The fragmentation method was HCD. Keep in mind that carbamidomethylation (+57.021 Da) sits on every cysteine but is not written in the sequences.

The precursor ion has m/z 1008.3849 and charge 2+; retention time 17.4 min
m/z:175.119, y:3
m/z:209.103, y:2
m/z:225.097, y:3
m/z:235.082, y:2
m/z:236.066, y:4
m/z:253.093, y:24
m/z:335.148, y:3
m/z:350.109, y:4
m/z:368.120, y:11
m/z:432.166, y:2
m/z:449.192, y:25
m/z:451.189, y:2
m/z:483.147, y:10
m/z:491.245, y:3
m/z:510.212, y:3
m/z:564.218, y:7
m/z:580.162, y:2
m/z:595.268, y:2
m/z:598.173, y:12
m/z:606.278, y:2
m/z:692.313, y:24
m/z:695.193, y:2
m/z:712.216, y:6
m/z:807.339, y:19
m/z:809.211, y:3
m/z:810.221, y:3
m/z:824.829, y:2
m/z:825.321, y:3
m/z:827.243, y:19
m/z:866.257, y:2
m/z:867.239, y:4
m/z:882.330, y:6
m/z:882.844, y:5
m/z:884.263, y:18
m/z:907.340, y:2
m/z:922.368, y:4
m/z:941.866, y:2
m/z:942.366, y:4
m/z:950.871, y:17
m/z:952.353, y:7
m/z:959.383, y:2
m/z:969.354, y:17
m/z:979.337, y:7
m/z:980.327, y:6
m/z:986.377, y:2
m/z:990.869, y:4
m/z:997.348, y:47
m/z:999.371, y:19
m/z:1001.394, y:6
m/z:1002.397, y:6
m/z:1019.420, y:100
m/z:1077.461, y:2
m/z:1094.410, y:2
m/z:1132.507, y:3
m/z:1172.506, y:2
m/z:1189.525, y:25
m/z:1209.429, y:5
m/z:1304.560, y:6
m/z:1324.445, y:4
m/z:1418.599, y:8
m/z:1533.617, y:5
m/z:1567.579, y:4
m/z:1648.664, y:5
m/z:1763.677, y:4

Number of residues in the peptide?
Number of residues: 17.

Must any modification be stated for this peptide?
No, none to report.

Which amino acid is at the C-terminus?
Residue: arginine (R).

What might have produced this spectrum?
DHDDDNDGIPDDKDNCR (99%)

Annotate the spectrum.
y1+ at 175.12, a2+ at 225.10, b2-H2O+ at 235.08, b2+ at 253.09, y2+ at 335.15, b3-H2O+ at 350.11, b3+ at 368.12, y3-NH3+ at 432.17, y3+ at 449.19, b4+ at 483.15, y8++ at 510.21, y4+ at 564.22, b5-H2O+ at 580.16, y10++ at 595.27, b5+ at 598.17, y5+ at 692.31, b6-NH3+ at 695.19, b6+ at 712.22, y6+ at 807.34, b7-NH3+ at 810.22, y14++ at 824.83, b7+ at 827.24, b8-H2O+ at 866.26, b8-NH3+ at 867.24, b8+ at 884.26, y7+ at 922.37, y16-H2O++ at 941.87, y16-NH3++ at 942.37, y16++ at 950.87, a9+ at 969.35, b9-H2O+ at 979.34, b9-NH3+ at 980.33, b9+ at 997.35, parent-H2O++ at 999.37, y8-NH3+ at 1002.40, y8+ at 1019.42, b10+ at 1094.41, y9+ at 1132.51, y10-NH3+ at 1172.51, y10+ at 1189.53, b11+ at 1209.43, y11+ at 1304.56, b12+ at 1324.45, y12+ at 1418.60, y13+ at 1533.62, b14+ at 1567.58, y15+ at 1763.68

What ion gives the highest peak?
Ion: y8+. m/z: 1019.420. Corresponds to the last 8 residues (PDDKDNCR), charge 1+.

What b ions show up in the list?
b2, b3, b4, b5, b6, b7, b8, b9, b10, b11, b12 and b14.